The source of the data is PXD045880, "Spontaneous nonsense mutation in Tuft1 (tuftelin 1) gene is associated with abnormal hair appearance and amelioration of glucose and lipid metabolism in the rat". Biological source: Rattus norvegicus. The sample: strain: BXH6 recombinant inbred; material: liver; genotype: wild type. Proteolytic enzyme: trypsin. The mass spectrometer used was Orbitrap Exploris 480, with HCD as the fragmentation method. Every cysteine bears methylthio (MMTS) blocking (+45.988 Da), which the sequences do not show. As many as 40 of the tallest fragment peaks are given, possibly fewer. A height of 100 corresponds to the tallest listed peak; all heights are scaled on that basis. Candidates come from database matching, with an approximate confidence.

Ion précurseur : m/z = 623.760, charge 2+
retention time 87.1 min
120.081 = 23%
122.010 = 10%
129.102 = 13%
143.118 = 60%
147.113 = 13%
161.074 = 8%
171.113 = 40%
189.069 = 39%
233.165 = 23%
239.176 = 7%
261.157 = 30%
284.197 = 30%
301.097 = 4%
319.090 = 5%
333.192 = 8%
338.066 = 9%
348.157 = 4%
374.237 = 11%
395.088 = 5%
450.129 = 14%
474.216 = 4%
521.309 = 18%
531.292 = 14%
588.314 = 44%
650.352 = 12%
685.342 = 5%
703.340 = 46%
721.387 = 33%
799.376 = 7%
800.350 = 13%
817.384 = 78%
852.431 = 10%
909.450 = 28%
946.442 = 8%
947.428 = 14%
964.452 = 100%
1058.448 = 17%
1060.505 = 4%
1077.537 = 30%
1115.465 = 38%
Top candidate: MGCGMAEFLNK (very strong)
Modified residues: only the fixed ones | Elemental formula: C51H83N13O15S4 | Theoretical neutral mass: 1245.5014 Da | Cleavages seen: 10 of 10 | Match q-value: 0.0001 | Residues whose order the peaks leave open: none
Identified fragments: 120.08 [imm F], 129.10 [y1-H2O], 147.11 [y1], 161.07 [a2], 189.07 [b2], 261.16 [y2], 338.07 [b3], 348.16 [int. AEF], 374.24 [y3], 395.09 [b4], 521.31 [y4], 650.35 [y5], 721.39 [y6], 852.43 [y7], 909.45 [y8], 1058.45 [y9], 1115.47 [y10]